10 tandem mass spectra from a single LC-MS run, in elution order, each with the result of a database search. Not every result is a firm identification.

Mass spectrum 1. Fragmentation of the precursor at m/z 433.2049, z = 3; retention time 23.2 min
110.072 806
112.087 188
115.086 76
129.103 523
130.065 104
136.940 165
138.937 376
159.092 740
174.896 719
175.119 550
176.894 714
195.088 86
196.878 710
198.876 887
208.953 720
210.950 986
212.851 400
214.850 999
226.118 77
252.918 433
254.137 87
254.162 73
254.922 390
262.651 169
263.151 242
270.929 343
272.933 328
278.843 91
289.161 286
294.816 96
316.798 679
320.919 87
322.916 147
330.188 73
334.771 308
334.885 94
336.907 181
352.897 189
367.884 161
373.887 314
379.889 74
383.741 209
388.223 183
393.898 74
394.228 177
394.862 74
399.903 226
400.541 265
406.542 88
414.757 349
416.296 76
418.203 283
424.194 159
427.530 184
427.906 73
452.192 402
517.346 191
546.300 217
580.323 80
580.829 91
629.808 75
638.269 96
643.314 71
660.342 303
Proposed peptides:
  HGEGAWNKENR - confident
Marked peaks: 110.072 is imm. H | 112.087 is imm. R-NH3 | 159.092 is imm. W | 175.119 is y1 | 195.088 is b2 | 289.161 is y2 | 418.203 is y3 | 424.194 is a5 | 427.530 is precursor-NH3+++ | 452.192 is b5 | 546.300 is y4 | 638.269 is b6 | 643.314 is y5-NH3 | 660.342 is y5

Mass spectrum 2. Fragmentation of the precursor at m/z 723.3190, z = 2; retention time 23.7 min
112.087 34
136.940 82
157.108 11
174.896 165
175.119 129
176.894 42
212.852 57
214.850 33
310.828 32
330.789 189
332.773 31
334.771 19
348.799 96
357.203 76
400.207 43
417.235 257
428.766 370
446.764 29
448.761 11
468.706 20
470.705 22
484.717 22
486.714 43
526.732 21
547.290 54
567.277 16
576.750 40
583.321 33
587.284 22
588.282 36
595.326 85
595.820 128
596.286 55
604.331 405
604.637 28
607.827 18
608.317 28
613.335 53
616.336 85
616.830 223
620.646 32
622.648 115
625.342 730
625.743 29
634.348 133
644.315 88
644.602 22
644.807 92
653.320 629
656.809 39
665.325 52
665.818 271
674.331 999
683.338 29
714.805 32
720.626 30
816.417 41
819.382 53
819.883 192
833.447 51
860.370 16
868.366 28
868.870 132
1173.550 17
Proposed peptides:
  RPASNVS(ph)AS(ph)IQR - fairly confident
Marked peaks: 112.087 is imm. R-NH3 | 157.108 is y1-H2O | 175.119 is y1 | 587.284 is b11-H3PO4++ | 596.286 is y11-H3PO4++ | 608.317 is b6-NH3 | 625.342 is b6 | 674.331 is precursor-H3PO4++ | 714.805 is precursor-NH3++ | 1173.550 is b11-H3PO4

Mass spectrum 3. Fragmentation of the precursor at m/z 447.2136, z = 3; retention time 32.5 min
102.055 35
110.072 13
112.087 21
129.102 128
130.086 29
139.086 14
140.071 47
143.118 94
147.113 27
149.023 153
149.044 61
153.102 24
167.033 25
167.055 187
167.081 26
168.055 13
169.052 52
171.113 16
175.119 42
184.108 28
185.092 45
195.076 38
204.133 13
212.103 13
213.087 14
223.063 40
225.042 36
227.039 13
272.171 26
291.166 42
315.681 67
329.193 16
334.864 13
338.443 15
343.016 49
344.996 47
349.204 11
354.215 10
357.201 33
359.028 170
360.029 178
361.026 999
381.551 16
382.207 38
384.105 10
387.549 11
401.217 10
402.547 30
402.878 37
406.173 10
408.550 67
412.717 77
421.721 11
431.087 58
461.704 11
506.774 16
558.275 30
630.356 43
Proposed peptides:
  QTGIET(ph)PNKSGK - fairly confident
Marked peaks: 102.055 is imm. E | 129.102 is y1-H2O | 130.086 is y1-NH3 | 147.113 is y1 | 204.133 is y2 | 212.103 is b2-H2O | 213.087 is b2-NH3 | 291.166 is y3 | 315.681 is y6++ | 357.201 is y7-H3PO4++ | 382.207 is b4-H2O | 421.721 is y8-H3PO4++ | 461.704 is y8-H2O++ | 506.774 is y10-H3PO4++ | 630.356 is y6

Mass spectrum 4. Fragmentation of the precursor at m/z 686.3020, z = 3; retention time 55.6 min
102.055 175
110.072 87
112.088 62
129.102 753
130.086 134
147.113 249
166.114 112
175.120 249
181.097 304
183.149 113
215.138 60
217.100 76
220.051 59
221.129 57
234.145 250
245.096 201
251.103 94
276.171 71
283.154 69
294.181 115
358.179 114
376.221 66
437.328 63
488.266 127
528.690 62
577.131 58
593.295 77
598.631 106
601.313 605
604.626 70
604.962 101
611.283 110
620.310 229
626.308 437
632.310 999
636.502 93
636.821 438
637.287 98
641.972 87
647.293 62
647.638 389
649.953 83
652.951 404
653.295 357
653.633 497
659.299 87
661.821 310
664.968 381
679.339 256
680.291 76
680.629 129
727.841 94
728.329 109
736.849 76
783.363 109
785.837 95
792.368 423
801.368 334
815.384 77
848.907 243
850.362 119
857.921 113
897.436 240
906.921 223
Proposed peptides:
  M(ox)PIEDSS(ph)PEKGREEAASK - leaning
  M(ox)PIEDS(ph)SPEKGREEAASK - doubtful
Marked peaks, assuming the first: 102.055 is imm. E | 112.088 is imm. R-NH3 | 129.102 is y1-H2O | 130.086 is y1-NH3 | 147.113 is y1 | 181.097 is b2-CH4SO | 217.100 is a2 | 234.145 is y2 | 245.096 is b2 | 294.181 is b3-CH4SO | 358.179 is b3 | 376.221 is y4 | 488.266 is y9++ | 601.313 is y11++ | 637.287 is y17+++ | 664.968 is precursor-CH4SO+++ | 679.339 is y13-H3PO4++ | 680.291 is precursor-H2O+++ | 680.629 is precursor-NH3+++ | 727.841 is b13-H3PO4++ | 728.329 is y13++ | 736.849 is y14-H3PO4++ | 785.837 is y14++ | 801.368 is y15-H3PO4++ | 850.362 is y15++ | 857.921 is y16-H3PO4++

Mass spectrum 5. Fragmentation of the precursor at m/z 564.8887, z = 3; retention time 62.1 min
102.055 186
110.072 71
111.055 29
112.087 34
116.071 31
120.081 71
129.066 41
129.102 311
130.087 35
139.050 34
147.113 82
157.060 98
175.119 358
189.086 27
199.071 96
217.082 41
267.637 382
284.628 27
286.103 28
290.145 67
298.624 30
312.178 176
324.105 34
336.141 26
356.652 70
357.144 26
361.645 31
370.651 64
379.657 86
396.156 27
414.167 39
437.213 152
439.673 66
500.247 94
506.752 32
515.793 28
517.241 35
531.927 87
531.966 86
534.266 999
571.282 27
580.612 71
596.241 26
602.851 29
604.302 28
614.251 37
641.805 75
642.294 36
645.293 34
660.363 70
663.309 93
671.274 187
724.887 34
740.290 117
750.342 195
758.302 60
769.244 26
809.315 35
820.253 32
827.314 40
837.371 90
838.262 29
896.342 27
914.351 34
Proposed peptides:
  ERSDS(ph)GGSSSEPFDR - tentative
  ERS(ph)DSGGSSSEPFDR - tentative
Marked peaks, assuming the first: 102.055 is a1 | 112.087 is imm. R-NH3 | 120.081 is imm. F | 175.119 is y1 | 189.086 is int(SE-CO) | 199.071 is int(SE-H2O) | 217.082 is int(SE) | 267.637 is y4++ | 290.145 is y2 | 336.141 is b7-H3PO4++ | 379.657 is b8-H3PO4++ | 437.213 is y3 | 517.241 is y4-NH3 | 534.266 is y4 | 614.251 is b6-H3PO4 | 645.293 is y5-H2O | 663.309 is y5 | 671.274 is b7-H3PO4 | 750.342 is y6 | 758.302 is b8-H3PO4 | 769.244 is b7 | 837.371 is y7 | 838.262 is b8-H2O

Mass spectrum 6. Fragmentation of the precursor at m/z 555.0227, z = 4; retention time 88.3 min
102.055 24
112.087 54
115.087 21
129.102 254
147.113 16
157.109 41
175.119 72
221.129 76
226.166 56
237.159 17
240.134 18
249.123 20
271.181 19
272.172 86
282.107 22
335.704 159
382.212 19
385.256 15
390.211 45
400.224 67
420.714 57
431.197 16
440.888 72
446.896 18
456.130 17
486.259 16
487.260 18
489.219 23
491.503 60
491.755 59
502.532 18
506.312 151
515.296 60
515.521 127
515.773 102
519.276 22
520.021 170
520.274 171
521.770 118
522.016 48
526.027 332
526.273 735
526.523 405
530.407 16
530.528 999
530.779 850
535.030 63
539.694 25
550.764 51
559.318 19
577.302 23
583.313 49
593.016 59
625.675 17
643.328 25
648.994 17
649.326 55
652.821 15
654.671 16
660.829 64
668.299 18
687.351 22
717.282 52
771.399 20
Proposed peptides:
  RS(ph)ESWARPRPDEERPLR - tentative
  RSES(ph)WARPRPDEERPLR - doubtful
Marked peaks, assuming the first: 102.055 is imm. E | 112.087 is imm. R-NH3 | 157.109 is y1-H2O | 175.119 is y1 | 271.181 is y4++ | 335.704 is y5++ | 385.256 is y3 | 400.224 is y6++ | 530.528 is precursor-H3PO4++++ | 530.779 is precursor-H3PO4++++ 13C | 550.764 is precursor-NH3++++ | 660.829 is b11-H3PO4++

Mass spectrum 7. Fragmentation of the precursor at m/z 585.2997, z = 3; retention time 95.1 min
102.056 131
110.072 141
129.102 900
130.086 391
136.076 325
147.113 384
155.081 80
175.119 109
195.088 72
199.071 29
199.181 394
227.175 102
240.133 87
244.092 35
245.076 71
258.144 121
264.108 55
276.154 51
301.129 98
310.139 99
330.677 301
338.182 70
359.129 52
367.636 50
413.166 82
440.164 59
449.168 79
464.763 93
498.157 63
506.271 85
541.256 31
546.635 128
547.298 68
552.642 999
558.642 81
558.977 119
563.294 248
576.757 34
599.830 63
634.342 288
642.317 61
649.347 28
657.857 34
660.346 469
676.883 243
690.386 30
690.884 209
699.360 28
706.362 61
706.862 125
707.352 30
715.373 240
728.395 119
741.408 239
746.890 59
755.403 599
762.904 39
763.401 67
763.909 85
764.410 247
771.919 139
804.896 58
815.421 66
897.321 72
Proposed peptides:
  LIDRTESLNRS(ph)IEK - fairly confident
  LIDRTES(ph)LNRSIEK - doubtful
Marked peaks, assuming the first: 102.056 is imm. E | 129.102 is y1-H2O | 130.086 is y1-NH3 | 147.113 is y1 | 199.181 is a2 | 227.175 is b2 | 258.144 is y2-H2O | 276.154 is y2 | 464.763 is b8++ | 552.642 is precursor-H3PO4+++ | 599.830 is b10++ | 634.342 is b11-H3PO4++ | 657.857 is y11-H3PO4++ | 690.884 is b12-H3PO4++ | 706.862 is y11++ | 715.373 is y12-H3PO4++ | 728.395 is b6 | 755.403 is b13-H3PO4++ | 771.919 is y13-H3PO4++ | 815.421 is b7

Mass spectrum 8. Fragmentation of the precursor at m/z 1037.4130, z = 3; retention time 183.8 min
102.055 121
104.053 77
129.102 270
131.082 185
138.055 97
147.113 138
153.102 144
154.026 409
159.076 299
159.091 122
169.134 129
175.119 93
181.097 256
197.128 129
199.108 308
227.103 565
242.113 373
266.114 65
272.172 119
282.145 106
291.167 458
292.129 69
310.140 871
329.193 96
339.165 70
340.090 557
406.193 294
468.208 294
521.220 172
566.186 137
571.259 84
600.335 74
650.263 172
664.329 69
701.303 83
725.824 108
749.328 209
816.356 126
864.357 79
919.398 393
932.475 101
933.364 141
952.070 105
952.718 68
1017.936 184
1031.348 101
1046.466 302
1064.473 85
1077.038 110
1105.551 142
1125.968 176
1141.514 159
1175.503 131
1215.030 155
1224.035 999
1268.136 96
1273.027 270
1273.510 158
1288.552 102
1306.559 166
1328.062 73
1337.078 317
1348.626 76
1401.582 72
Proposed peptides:
  SAT(ph)PEPVTDNRDVEDMELS(ph)DVEDDGSK - fairly confident
Marked peaks: 102.055 is imm. E | 104.053 is imm. M | 129.102 is y1-H2O | 131.082 is a2 | 147.113 is y1 | 159.076 is b2 | 169.134 is int(PV-CO) | 197.128 is int(PV) | 199.108 is int(PE-CO) | 227.103 is int(PE) | 242.113 is b3-H3PO4 | 291.167 is y3 | 339.165 is b4-H3PO4 | 340.090 is b3 | 406.193 is y4 | 468.208 is b5-H3PO4 | 521.220 is y5 | 566.186 is b5 | 650.263 is y6 | 664.329 is b7-H3PO4 | 749.328 is y7 | 864.357 is y8 | 1017.936 is y18-H3PO4++ | 1031.348 is y9 | 1046.466 is y10-H3PO4 | 1125.968 is y20-H3PO4++ | 1175.503 is y11-H3PO4 | 1224.035 is y22-H3PO4++ | 1273.027 is y22++ | 1288.552 is y23-H3PO4++ | 1337.078 is y24-H3PO4++

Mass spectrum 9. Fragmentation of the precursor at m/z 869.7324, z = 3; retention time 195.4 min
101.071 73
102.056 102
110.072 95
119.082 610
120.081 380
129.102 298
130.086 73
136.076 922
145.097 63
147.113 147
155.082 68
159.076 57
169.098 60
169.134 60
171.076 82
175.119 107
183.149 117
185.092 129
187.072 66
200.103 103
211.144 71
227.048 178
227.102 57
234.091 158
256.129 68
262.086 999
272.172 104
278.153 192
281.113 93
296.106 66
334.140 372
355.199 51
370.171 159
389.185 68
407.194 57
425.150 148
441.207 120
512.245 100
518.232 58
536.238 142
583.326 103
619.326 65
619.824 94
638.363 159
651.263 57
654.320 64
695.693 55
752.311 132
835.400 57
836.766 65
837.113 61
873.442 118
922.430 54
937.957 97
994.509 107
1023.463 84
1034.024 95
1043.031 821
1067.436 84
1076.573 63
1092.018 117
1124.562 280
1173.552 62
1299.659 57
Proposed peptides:
  TC(cam)YPLESRPSLS(ph)LGTITDEEMK - tentative
  TC(cam)YPLESRPS(ph)LSLGTITDEEMK - doubtful
  TC(cam)YPLES(ph)RPSLSLGTITDEEMK - doubtful
Marked peaks, assuming the first: 102.056 is imm. E | 129.102 is y1-H2O | 130.086 is y1-NH3 | 136.076 is imm. Y | 147.113 is y1 | 159.076 is int(GT) | 183.149 is int(PL-CO) | 185.092 is int(PS) | 211.144 is int(PL) | 234.091 is a2 | 262.086 is b2 | 278.153 is y2 | 389.185 is y3-H2O | 407.194 is y3 | 425.150 is b3 | 518.232 is y4-H2O | 536.238 is y4 | 651.263 is y5 | 752.311 is y6 | 873.442 is y16-H3PO4++ | 922.430 is y16++ | 937.957 is y17-H3PO4++ | 994.509 is y18-H3PO4++ | 1023.463 is y9 | 1043.031 is y19-H3PO4++ | 1092.018 is y19++ | 1124.562 is y20-H3PO4++ | 1173.552 is y20++

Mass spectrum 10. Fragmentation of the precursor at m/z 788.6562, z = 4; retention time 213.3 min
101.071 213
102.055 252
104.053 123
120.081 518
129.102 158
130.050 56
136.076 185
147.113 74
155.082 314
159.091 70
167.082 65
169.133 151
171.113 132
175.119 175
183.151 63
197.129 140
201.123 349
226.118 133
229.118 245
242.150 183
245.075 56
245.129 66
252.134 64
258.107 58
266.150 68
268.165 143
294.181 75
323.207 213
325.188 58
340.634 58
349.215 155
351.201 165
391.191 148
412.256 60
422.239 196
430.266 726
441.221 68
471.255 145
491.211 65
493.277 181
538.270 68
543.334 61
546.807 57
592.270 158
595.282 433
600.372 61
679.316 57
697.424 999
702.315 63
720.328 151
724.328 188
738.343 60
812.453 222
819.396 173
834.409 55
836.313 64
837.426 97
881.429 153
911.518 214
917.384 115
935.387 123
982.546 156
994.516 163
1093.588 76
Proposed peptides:
  EGASS(ph)PVQVPGPVAASTEALLQAVDPGLPSVK - leaning
  EGAS(ph)SPVQVPGPVAASTEALLQAVDPGLPSVK - doubtful
Marked peaks, assuming the first: 101.071 is imm. Q | 102.055 is a1 | 129.102 is y1-H2O | 147.113 is y1 | 242.150 is int(VAA) | 252.134 is int(PGP) | 258.107 is b3 | 268.165 is int(PVA) | 325.188 is int(PVQ) | 349.215 is y7++ | 351.201 is int(VPGP) | 412.256 is y4-H2O | 422.239 is int(PGPVA) | 430.266 is y4 | 493.277 is int(PGPVAA) | 546.807 is y11-H2O++ | 600.372 is y6 | 697.424 is y7 | 738.343 is b8-H3PO4 | 812.453 is y8 | 836.313 is b8 | 911.518 is y9 | 917.384 is b9-H2O | 935.387 is b9 | 982.546 is y10 | 1093.588 is y11-NH3

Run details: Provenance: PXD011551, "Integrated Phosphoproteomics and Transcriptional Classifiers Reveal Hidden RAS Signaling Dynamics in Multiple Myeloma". The sample material stems from Homo sapiens. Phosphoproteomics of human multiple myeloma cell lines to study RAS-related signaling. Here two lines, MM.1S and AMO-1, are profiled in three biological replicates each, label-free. Experimental condition: health: multiple myeloma; strain: MM.1S; extract: phosphopeptide enrichment (Fe3+-IMAC). Protease: trypsin. Instrument and fragmentation method: Q Exactive Plus, HCD.